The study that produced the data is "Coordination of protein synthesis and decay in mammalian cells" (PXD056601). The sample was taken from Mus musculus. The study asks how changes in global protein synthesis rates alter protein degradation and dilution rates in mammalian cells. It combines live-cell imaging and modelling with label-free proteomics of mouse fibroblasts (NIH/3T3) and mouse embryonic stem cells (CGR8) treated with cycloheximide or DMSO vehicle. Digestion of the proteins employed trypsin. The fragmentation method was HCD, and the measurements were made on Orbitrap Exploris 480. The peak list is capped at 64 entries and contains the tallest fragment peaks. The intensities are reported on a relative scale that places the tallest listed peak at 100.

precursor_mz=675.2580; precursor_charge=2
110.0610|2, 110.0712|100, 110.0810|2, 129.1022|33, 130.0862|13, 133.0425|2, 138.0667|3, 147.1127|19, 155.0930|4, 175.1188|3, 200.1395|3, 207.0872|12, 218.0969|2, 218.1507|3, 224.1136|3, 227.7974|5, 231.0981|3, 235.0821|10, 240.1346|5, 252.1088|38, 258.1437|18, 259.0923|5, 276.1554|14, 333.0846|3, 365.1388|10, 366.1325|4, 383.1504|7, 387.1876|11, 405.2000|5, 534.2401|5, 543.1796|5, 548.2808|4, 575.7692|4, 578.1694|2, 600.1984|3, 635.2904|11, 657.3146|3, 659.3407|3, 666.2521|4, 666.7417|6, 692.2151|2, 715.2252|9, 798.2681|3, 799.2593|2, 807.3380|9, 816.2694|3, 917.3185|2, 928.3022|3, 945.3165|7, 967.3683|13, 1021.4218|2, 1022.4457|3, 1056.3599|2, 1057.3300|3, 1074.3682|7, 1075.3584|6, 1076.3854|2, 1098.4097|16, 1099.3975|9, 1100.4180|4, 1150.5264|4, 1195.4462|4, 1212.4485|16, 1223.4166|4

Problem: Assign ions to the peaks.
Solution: Imm-H 110.07; y1-H2O 129.10; y1-NH3 130.09; Imm-C(cam) 133.04; y1 147.11; a2 224.11; int(TE) 231.10; b2-NH3 235.08; b2 252.11; y2-H2O 258.14; int(EE) 259.09; y2 276.16; int(C[Carbamidomethyl]GD) 333.08; b3-H2O 365.14; b3 383.15; y3-H2O 387.19; y3 405.20; y4 534.24; b4 543.18; b5 600.20; y5 635.29; p-H2O^2+ 666.25; p-NH3^2+ 666.74; b6 715.23; b7-H2O 798.27; b7-NH3 799.26; y7 807.34; b7 816.27; a8 917.32; b8-NH3 928.30; b8 945.32; y8 967.37; b9-H2O 1056.36; b9-NH3 1057.33; b9 1074.37; y9 1098.41; y10 1212.45

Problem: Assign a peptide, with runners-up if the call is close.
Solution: HNMC[Carbamidomethyl]GDTEEEK, 0.99

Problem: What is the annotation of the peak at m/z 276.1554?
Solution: That's y2 at m/z 276.1554, in other words the last 2 residues (EK), charge 1+.

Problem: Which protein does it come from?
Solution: Glutathione S-transferase Mu 5 (Gstm5, P48774), residues 87 to 97.